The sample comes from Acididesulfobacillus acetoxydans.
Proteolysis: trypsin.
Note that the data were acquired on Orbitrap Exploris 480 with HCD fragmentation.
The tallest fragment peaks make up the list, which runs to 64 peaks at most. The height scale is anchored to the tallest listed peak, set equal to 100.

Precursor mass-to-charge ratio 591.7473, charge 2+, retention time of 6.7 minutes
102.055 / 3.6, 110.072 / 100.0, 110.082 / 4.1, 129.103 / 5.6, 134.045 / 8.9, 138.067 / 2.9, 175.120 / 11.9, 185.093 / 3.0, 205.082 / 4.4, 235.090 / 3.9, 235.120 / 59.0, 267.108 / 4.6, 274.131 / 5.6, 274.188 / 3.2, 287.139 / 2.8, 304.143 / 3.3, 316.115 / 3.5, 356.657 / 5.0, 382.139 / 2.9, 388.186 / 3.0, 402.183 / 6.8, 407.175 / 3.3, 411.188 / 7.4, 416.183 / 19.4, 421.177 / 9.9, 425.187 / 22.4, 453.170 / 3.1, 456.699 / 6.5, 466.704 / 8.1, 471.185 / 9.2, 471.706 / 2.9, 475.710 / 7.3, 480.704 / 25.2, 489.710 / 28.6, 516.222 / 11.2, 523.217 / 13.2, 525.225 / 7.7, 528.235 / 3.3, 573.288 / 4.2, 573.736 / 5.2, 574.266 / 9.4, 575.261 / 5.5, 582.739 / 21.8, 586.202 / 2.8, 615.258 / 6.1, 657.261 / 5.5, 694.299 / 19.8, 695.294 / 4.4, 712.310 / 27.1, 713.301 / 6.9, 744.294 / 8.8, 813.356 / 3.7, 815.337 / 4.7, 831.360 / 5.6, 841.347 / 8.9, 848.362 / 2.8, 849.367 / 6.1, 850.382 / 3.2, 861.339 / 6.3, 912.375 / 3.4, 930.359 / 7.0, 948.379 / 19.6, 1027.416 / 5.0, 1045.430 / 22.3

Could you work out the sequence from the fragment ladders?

Precursor: m/z 591.7473; charge: 2+; neutral mass: 1181.480 Da.

The y series goes from the C-terminus, and its starting value is water plus a proton (19.018):
y1 134.045: +115.027 = D
y2 205.082: +71.037 = A
y4 471.185: +266.103 = a gap that may be E + H (this step gives no order)
y? 861.339: +390.154 = residues left unassigned
y? 948.379: +87.040 = S
y? 1045.430: +97.051 = P
End of the y ladder to MH+: 137.06 = H

b ladder from the N-terminus, baseline proton = 1.007:
b2 235.120: +234.113 = a gap that may be A + Y, or F + S, or H + P (this step gives no order)
b? 712.310: +477.190 = residues left unassigned
b? 849.367: +137.057 = H
From the final b ion to the full peptide (MH+, water subtracted): 315.11 = a gap that may be E + W (this step gives no order)

From b 849.367, y 205.082 and the neutral mass: 129.05 = E

The steps fix HPS{390.154}HEAD, where a mass stands for residues that they leave open.

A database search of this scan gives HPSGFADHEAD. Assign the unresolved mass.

390.154 = GFAD (calculated 390.154)
The peptide's calculated mass is 1181.474 Da.

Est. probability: 99%
Assignments: 102.055 Imm-E, 110.072 Imm-H, 134.045 y1, 185.093 PS internal, 205.082 y2, 235.120 b2, 267.108 HE internal, 304.143 b3-18, 316.115 y3-18, 356.657 b7^2+, 382.139 DHE internal, 416.183 b8-18^2+, 425.187 b8^2+, 453.170 y4-18, 471.185 y4, 480.704 b9-18^2+, 489.710 b9^2+, 516.222 b10-18^2+, 523.217 y10^2+, 525.225 b10^2+, 582.739 prec-18^2+, 694.299 b7-18, 712.310 b7, 831.360 b8-18, 849.367 b8, 861.339 y8, 930.359 y9-18, 948.379 y9, 1027.416 y10-18, 1045.430 y10